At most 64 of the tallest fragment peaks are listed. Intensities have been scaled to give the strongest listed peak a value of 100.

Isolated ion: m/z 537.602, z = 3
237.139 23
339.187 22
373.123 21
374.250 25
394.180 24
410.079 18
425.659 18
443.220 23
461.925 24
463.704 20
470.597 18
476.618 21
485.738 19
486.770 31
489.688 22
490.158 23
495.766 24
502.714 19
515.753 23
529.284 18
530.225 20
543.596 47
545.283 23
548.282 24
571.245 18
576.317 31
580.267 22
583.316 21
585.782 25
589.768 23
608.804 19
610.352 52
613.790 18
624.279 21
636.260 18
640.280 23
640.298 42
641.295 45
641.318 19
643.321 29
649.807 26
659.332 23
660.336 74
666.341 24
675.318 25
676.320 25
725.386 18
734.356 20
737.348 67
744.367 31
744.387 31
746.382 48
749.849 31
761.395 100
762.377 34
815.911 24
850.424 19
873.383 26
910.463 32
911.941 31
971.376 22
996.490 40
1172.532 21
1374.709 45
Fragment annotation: 585.782 = y10++, 610.352 = y5, 641.295 = y11-NH3++, 649.807 = y11++, 725.386 = y6, 996.490 = y9
Putative peptide: AGALQC[Propionamide]SPSDAYTKK (90%)
Mods: propionamide on C6
Formula: C68H111N19O24S
Share of listed intensity explained: 11%
Bonds covered: 5 of 14
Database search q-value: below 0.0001
Taxon: Homo sapiens
Observed mass: 1609.784 Da
Order not shown by the fragments: A1-L4, S7-S9, A11-K15

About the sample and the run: organism=Homo sapiens. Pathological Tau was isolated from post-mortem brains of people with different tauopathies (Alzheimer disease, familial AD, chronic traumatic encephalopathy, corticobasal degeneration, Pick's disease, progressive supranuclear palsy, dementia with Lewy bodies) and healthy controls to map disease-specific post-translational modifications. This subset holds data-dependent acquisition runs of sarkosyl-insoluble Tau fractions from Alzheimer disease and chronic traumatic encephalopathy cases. The sample: material: cerebral cortex; clinical group: Alzheimer disease; extract: sarkosyl-insoluble fraction. Protease for the digest: trypsin. Mass spectrometer used: timsTOF Pro.